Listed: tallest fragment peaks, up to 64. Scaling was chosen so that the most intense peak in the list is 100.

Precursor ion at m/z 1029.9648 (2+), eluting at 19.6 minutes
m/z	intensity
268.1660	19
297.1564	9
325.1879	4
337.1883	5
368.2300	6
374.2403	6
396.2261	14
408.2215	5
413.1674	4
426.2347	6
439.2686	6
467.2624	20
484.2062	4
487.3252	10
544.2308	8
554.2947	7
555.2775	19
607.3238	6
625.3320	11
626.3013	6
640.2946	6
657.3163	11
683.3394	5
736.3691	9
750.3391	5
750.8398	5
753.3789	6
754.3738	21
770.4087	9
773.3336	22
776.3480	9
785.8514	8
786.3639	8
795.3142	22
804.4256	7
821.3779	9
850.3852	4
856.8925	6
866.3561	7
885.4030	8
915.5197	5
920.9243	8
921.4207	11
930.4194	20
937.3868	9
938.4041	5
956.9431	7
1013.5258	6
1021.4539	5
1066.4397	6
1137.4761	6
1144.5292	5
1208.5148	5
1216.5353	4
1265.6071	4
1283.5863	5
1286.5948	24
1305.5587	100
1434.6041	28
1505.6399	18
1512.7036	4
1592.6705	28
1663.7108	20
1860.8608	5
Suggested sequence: GAAPVASAEPAAEAAPEGEAAAE plus a sodium ion in place of a proton (+21.982 Da), site not determined, strong
Source protein: Small ribosomal subunit protein uS2 (rpsB, Q1D1H9) | Residues: 290-312
Peak assignments:
773.3336	y8
1066.4397	y11
1137.4761	y12
1208.5148	y13
1305.5587	y14
1434.6041	y15
1505.6399	y16
1592.6705	y17
1663.7108	y18
297.1564	b4
396.2261	b5
467.2624	b6
554.2947	b7
625.3320	b8
754.3738	b9
1144.5292	b13
1286.5948	b15
1512.7036	b17
607.3238	b8-18
736.3691	b9-18
368.2300	a5
439.2686	a6
1021.4539	parent-17^2
268.1660	int(APV)
413.1674	int(PEGE)
426.2347	int(PVASA)
484.2062	int(PEGEA)
555.2775	int(PVASAE)

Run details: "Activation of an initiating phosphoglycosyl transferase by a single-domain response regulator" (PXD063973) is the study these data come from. Source organism: Myxococcus xanthus DK 1622. Recorded for this sample: strain: DK1622 background; material: cells. Protease for the digest: trypsin. Measured on Orbitrap Exploris 480 (HCD).